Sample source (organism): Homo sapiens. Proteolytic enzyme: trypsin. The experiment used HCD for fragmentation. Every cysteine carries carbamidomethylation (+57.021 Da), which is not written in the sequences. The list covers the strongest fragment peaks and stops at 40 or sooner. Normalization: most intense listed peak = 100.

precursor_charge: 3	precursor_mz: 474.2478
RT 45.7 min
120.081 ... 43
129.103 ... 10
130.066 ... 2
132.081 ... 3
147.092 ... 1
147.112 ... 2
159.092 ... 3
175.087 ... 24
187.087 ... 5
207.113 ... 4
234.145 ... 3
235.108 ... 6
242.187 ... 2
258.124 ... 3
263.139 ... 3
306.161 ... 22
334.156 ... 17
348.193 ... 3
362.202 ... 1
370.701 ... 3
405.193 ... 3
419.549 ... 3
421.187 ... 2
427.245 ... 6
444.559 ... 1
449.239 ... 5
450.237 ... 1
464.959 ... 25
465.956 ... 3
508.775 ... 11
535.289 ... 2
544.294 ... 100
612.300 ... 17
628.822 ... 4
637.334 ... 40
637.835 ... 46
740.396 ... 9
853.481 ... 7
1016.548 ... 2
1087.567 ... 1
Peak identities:
120.081,immonium F
129.103,y1-H2O
147.112,y1
159.092,immonium W
207.113,internal-AY-CO
234.145,y2
235.108,internal-AY
242.187,internal-LK
258.124,internal-WA
306.161,a2
334.156,b2
348.193,internal-AYL
362.202,y3
370.701,y6²⁺
405.193,b3
421.187,internal-WAY
427.245,y7²⁺
449.239,y4
508.775,y8²⁺
535.289,y9-H2O²⁺
544.294,y9²⁺
612.300,y5
628.822,y10-NH3²⁺
637.334,y10²⁺
637.835,y10²⁺ 13C
740.396,y6
853.481,y7
1016.548,y8
Candidate sequences:
  FWAYLKYSQSK, probability 0.99
Chemical formula: C70H97N15O17 | Share of listed intensity explained: 84% | Species: Homo sapiens | Stretches of unproven order: none